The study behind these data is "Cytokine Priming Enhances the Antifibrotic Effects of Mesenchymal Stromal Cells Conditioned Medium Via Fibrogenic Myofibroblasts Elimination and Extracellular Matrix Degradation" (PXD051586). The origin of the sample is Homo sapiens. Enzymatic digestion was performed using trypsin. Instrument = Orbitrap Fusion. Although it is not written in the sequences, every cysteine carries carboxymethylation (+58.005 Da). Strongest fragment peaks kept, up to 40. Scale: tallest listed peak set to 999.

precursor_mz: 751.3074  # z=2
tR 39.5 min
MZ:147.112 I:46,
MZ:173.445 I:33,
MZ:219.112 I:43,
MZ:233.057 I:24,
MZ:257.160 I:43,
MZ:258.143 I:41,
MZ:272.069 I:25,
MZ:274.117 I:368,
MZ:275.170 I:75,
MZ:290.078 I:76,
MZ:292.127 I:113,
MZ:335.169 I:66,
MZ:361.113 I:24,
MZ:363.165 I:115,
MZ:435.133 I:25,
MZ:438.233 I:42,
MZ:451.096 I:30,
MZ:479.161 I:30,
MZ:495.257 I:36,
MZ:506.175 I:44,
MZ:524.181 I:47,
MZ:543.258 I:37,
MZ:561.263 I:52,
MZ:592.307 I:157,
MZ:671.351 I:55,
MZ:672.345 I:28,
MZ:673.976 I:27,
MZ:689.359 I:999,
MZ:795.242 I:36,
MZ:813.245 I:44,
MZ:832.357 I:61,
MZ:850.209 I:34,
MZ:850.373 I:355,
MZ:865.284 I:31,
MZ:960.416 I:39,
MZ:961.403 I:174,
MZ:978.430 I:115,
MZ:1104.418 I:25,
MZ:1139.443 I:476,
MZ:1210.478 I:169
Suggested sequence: GSFACQCPPGYQK
Match probability: 0.99
Elemental formula: C64H92N16O22S2; Calculated monoisotopic mass: 1500.6014 Da; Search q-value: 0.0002; Source protein: EGF-containing fibulin-like extracellular matrix protein 1 (EFEMP1, Q12805); Position in protein: 195-207; Species: Homo sapiens
Peaks accounted for:
689.359,y6+
1139.443,y9+
274.117,b3-H2O+
850.373,y7+
961.403,y8-NH3+
1210.478,y10+
592.307,y5+
363.165,b4+
978.430,y8+
292.127,b3+
290.078,internal-CQ
275.170,y2+
335.169,a4+
524.181,b5+
147.112,y1+
813.245,b7+
219.112,internal-FA
257.160,y2-H2O+
438.233,y3+
258.143,y2-NH3+
795.242,b7-H2O+
495.257,y4+
451.096,internal-CQC
233.057,internal-AC
361.113,internal-ACQ